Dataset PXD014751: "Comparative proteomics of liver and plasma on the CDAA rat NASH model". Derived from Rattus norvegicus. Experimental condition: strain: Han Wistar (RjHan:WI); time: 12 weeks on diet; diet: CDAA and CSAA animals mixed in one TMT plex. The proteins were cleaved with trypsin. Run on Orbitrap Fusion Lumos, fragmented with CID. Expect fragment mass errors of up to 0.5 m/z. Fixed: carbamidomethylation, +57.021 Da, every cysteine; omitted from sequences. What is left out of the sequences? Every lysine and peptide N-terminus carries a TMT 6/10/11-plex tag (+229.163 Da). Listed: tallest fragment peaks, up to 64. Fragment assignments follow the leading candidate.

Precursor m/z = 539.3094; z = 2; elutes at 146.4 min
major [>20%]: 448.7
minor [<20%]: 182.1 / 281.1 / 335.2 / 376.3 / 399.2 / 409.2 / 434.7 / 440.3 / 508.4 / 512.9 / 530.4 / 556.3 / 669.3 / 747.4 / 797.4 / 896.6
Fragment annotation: 797.4: b5, 281.1: y2, 530.4: precursor-H2O++, 669.3: b4, 896.6: b6, 409.2: y3, 556.3: b3, 182.1: y1
Leading candidate: TPQIQVY (firm)
Explained intensity: 22% | Bonds covered: 4 of 6 | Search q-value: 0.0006 | Protein match: Beta-2-microglobulin (B2m, P07151) | Protein positions: 24-30 | Taxon: Rattus norvegicus | Cleavage: one end was not made by the enzyme | Residues the ladder does not order: T1-Q3